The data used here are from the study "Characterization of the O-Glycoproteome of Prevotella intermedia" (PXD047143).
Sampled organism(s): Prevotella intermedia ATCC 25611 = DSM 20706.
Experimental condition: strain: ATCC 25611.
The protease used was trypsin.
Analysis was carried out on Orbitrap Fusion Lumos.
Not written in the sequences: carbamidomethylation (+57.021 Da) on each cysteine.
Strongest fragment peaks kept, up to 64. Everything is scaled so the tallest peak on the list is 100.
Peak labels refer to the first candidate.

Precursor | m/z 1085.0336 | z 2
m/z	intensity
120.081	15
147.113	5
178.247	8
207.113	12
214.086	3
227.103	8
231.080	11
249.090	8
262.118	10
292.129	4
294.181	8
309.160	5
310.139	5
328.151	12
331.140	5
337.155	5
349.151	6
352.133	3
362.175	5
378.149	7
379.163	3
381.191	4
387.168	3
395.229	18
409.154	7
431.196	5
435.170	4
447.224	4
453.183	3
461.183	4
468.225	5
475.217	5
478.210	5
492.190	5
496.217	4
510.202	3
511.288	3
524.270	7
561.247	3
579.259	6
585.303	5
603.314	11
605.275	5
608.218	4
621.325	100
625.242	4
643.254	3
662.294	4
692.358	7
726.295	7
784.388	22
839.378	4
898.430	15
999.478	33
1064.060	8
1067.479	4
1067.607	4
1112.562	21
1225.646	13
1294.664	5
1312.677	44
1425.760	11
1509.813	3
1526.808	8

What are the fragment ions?
y1 +K = 147.113, y2 +F = 294.181, y3 +T = 395.229, y4 +E = 524.270, y5 +P = 621.325, y6 +Y = 784.388, y7 +N = 898.430, y8 +T = 999.478, y9 +L = 1112.562, y10 +L = 1225.646, y11 +S = 1312.677, y12 +I = 1425.760, y13 +T = 1526.808, b3 +SFG = 292.129, b4 +G = 349.151, b5 +F = 496.217, b6 +M[Oxidation] = 643.254, y5-H2O = 603.314, y11-H2O = 1294.664, b4-H2O = 331.140, b5-H2O = 478.210, b6-CH4SO = 579.259, b6-H2O = 625.242, b7-H2O = 726.295, b8-H2O = 839.378, a2 = 207.113, a5 = 468.225, PE internal = 227.103, M[Oxidation]T-H2O internal = 231.080, M[Oxidation]T internal = 249.090, FGG internal = 262.118, PET-H2O internal = 310.139, PET internal = 328.151, GFM[Oxidation] internal = 352.133, M[Oxidation]TI internal = 362.175, TNY internal = 379.163, GGFM[Oxidation] internal = 409.154, GFM[Oxidation]T internal = 453.183, PETF internal = 475.217, F immonium = 120.081

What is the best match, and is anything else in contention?
SFGGFM[Oxidation]TISLLTNYPETFK
Match probability: 99%

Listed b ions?
b3, b4, b5 and b6.